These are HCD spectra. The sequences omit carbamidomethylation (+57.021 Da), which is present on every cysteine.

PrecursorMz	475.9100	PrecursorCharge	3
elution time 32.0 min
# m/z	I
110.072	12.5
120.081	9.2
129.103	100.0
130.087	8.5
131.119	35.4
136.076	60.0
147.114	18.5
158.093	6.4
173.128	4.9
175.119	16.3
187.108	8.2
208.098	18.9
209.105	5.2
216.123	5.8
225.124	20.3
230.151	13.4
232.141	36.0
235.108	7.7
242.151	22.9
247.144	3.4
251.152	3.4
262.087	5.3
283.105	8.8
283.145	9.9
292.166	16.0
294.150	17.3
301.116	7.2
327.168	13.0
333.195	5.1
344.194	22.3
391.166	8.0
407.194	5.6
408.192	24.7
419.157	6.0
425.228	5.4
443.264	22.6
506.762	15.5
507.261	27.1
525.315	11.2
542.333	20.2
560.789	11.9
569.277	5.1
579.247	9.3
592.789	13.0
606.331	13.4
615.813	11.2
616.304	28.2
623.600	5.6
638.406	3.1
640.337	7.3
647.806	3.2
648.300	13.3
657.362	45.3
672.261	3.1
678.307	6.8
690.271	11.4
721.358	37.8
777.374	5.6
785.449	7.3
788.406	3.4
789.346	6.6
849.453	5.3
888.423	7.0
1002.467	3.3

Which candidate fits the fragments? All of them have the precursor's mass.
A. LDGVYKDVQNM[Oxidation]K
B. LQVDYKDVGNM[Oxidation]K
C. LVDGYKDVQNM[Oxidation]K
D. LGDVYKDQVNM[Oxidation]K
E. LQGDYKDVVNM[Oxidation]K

E. Matched b and y ions stand at 3 for A, 5 for B, 3 for C, 4 for D and 11 for E.

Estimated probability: 90%
Peak assignments: y1-H2O at 129.103, y1-NH3 at 130.087, Y immonium at 136.076, y1 at 147.114, b2-NH3 at 225.124, y2-CH4SO at 230.151, b2 at 242.151, y2 at 294.150, int. QGD at 301.116, y3-CH4SO at 344.194, y3-NH3 at 391.166, int. DYK at 407.194, y3 at 408.192, y7 2+ at 425.228, y4-CH4SO at 443.264, y8 2+ at 506.762, y4 at 507.261, y5-CH4SO at 542.333, y10-CH4SO 2+ at 560.789, y10 2+ at 592.789, y5 at 606.331, y11-H2O 2+ at 647.806, y11-NH3 2+ at 648.300, y6-CH4SO at 657.362, y6 at 721.358, y7-CH4SO at 785.449, y7 at 849.453